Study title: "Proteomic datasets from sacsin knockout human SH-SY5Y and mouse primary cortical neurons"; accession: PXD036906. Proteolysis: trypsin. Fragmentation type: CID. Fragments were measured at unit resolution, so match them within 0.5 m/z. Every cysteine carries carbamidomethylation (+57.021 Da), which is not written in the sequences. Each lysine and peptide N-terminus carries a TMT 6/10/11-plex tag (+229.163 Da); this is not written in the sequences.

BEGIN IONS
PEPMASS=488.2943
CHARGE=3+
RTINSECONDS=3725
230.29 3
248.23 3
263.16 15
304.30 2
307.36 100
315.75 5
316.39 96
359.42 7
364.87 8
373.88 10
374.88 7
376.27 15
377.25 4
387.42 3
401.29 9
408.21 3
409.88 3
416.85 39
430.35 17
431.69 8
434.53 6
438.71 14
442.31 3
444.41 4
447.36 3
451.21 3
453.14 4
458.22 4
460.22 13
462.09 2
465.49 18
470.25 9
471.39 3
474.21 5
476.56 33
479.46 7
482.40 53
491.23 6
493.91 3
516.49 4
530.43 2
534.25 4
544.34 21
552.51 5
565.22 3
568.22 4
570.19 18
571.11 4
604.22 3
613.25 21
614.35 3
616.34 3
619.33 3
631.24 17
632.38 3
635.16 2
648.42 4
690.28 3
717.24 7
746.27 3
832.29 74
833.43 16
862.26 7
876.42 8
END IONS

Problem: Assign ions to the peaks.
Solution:
- 376.27: y1 +K
- 534.25: y3 +GT
- 631.24: y4 +P
- 316.39: y4^2+
- 746.27: y5 +D
- 373.88: y5^2+
- 447.36: y6^2+ +F
- 442.31: b2 +VL
- 570.19: b3 +Q
- 717.24: b4 +F
- 832.29: b5 +D
- 416.85: b5^2+
- 465.49: b6^2+ +P
- 544.34: b8^2+ +GT
- 460.22: y2-NH3
- 613.25: y4-H2O
- 876.42: y6-NH3
- 482.40: precursor-H2O^3+
- 377.25: y1 isotope
- 571.11: b3 isotope
- 614.35: y4-H2O isotope
- 632.38: y4 isotope
- 833.43: b5 isotope

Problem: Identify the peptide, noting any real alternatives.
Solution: VLQFDPGTK [99%]

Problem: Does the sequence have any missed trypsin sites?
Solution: None present.

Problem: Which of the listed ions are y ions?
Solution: y1, y3, y4, y5 and y6.